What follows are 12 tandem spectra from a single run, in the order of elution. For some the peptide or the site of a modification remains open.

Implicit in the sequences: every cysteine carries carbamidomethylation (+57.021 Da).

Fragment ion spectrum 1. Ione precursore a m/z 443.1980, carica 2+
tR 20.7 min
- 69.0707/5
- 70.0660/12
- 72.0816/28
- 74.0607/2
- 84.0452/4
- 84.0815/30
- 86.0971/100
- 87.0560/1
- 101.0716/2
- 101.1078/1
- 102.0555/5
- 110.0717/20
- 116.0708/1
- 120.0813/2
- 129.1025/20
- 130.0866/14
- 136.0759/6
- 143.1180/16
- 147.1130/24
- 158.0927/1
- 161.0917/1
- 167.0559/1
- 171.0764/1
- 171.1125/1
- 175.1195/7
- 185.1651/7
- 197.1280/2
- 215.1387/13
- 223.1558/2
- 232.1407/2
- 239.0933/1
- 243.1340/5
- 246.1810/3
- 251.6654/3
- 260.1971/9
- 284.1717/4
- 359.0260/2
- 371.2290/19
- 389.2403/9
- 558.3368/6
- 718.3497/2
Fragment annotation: no assignments
Best candidate: no confident match

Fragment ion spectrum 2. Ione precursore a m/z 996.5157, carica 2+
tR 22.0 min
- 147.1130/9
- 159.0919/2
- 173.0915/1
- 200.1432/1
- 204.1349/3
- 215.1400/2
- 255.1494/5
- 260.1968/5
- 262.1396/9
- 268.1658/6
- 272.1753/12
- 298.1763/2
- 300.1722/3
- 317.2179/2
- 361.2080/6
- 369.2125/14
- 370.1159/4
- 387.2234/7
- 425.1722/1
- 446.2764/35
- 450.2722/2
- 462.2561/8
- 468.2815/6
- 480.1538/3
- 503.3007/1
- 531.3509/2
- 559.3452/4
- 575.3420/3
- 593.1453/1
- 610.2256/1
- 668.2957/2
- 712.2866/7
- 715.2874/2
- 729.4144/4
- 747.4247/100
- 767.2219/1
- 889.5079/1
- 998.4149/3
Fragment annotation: no assignments
Best candidate: not identified

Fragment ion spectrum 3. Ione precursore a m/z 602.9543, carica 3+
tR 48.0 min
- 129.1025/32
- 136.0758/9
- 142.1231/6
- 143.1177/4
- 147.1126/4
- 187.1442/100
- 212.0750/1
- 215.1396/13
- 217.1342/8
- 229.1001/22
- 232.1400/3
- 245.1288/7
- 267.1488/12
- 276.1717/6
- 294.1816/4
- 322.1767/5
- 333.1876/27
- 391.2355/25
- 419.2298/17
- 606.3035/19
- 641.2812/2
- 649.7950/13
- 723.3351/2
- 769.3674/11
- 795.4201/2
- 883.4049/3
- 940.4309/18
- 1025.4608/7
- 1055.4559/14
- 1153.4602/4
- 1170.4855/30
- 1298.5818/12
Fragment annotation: no assignments
Best candidate: no confident match

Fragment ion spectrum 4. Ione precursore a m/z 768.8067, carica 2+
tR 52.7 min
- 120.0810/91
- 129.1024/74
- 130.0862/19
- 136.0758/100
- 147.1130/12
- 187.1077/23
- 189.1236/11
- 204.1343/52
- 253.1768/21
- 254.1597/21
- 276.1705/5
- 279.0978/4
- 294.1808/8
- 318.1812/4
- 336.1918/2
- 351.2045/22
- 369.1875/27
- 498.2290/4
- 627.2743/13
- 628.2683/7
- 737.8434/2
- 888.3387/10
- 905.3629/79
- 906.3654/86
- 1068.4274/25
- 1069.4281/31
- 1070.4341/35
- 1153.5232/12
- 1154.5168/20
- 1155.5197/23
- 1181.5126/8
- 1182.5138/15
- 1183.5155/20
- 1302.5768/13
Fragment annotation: no assignments
Best candidate: none found

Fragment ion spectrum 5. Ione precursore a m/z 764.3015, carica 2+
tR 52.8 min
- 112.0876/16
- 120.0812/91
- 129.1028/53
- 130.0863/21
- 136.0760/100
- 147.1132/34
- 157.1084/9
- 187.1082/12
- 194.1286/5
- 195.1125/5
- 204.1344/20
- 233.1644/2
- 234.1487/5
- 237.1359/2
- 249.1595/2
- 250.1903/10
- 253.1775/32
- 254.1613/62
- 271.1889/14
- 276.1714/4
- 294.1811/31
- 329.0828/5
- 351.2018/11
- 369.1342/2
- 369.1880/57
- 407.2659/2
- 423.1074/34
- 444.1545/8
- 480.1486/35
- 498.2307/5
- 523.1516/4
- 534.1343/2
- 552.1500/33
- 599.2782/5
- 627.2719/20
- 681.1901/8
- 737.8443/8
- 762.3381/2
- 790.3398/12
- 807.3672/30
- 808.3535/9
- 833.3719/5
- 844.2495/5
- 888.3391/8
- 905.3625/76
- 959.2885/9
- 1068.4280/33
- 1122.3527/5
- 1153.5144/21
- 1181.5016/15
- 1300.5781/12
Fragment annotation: 112.0876 imm R-NH3; 129.1028 y1-H2O; 130.0863 y1-NH3; 147.1132 y1; 888.3391 b7-NH3; 905.3625 b7; 1068.4280 y8
Best candidate: ESGWRECNSCDK
Assignment confidence: 0.55
Other candidates: another sequence or form, 0.45

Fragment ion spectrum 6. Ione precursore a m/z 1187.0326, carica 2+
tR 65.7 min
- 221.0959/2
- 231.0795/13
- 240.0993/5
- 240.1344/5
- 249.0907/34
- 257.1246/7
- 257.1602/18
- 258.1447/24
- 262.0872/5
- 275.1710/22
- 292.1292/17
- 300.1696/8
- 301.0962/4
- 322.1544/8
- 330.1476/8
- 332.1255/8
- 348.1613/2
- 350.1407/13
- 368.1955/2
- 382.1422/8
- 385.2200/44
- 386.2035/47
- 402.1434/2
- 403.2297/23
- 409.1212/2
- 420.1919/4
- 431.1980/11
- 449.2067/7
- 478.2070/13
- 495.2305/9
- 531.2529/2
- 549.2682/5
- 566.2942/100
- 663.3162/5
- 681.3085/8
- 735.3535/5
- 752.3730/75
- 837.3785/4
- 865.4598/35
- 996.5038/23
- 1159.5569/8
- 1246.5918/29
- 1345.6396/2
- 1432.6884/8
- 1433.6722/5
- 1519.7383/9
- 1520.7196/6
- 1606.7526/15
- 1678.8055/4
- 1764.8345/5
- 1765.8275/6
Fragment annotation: no assignments
Best candidate: no peptide assigned

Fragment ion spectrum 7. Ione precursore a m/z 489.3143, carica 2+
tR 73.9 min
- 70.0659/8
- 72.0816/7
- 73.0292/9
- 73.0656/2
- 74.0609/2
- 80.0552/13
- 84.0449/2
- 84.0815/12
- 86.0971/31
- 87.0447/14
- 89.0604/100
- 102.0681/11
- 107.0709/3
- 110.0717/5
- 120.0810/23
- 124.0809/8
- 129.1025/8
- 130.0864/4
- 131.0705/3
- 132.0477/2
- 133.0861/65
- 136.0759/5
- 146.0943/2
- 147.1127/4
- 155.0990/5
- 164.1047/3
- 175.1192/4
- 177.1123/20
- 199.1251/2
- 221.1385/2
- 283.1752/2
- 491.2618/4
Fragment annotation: no assignments
Best candidate: no peptide assigned

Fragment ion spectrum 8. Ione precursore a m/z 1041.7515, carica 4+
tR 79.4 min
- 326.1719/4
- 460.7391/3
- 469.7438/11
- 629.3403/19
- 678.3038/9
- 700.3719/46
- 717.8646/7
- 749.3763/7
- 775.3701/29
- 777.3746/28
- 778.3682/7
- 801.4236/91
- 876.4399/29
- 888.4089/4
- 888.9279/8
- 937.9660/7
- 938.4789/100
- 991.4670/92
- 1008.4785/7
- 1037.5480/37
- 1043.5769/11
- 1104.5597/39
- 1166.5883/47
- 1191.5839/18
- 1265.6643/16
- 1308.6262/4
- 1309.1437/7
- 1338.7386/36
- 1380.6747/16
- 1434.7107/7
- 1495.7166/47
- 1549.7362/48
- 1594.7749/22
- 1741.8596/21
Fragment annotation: no assignments
Best candidate: no peptide assigned

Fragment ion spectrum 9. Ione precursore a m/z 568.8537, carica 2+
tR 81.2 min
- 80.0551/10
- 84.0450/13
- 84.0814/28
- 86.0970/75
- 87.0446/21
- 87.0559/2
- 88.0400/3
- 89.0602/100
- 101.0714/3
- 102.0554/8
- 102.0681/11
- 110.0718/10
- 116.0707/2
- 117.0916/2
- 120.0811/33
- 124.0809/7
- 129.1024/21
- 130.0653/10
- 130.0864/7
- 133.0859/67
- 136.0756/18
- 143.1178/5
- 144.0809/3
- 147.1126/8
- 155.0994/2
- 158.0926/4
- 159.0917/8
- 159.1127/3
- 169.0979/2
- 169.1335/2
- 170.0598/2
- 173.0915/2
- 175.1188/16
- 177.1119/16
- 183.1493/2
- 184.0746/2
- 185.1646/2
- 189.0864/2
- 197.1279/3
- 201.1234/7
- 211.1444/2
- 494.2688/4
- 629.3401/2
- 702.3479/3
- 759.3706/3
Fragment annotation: no assignments
Best candidate: not identified

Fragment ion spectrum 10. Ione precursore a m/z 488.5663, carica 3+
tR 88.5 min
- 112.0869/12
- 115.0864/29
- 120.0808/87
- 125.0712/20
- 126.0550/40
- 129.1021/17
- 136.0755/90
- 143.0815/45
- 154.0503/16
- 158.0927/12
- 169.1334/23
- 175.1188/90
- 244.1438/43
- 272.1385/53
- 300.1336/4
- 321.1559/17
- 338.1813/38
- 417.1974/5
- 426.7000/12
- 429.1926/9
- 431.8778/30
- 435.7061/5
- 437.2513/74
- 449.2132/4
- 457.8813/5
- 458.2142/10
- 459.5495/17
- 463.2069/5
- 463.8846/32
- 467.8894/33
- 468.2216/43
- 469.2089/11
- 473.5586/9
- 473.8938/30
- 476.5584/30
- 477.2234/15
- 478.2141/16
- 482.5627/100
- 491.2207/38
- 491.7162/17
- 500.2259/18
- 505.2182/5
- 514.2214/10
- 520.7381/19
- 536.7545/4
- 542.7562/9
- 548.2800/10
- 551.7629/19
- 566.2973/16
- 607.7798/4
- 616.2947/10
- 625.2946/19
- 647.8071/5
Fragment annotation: no assignments
Best candidate: not identified

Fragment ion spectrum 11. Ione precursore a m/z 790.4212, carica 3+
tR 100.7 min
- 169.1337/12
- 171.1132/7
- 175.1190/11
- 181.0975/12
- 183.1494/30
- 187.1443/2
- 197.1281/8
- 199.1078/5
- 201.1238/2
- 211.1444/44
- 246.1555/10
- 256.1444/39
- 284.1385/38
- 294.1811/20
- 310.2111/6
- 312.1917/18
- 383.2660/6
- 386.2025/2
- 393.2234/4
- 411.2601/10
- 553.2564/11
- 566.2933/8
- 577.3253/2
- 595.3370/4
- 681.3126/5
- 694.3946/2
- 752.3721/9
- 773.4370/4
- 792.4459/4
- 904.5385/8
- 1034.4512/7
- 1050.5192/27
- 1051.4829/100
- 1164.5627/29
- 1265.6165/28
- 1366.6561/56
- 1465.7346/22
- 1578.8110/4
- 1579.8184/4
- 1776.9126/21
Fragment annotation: no assignments
Best candidate: no reliable match

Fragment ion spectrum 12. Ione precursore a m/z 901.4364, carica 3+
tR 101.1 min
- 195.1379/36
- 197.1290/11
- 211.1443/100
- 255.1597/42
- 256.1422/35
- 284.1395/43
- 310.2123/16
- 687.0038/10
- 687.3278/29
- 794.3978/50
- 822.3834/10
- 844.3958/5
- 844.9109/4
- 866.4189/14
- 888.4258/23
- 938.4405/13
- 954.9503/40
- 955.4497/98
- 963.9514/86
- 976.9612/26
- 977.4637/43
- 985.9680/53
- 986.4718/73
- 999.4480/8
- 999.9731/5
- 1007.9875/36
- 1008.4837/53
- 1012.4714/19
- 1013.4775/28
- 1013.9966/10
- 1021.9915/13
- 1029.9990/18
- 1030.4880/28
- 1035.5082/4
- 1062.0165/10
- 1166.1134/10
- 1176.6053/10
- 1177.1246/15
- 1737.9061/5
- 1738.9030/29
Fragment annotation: no assignments
Best candidate: no confident match

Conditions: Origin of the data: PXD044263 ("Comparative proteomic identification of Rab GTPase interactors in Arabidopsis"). Sample: Arabidopsis thaliana. The study sought candidate interactors of post-Golgi Rab GTPases in Arabidopsis roots. GFP-tagged RAB-A5c, RAB-A2a and RAB-G3f were pulled down with anti-GFP beads from crosslinked microsomes, with untagged wild-type Col-0 plants as control, about three replicates per line. Interactor lists were ranked by comparing the proteomes. Sample details: strain: Col-0; material: roots; treatment: naphthyl acetic acid; dose: 5 µM; time: 3 days after treatment (17 days growth); medium: 0.3x Murashige and Skoog, 1% sucrose, liquid; extract: anti-GFP co-immunoprecipitation of crosslinked microsomes. Enzyme used for proteolysis: trypsin. Instrument of acquisition: Q Exactive.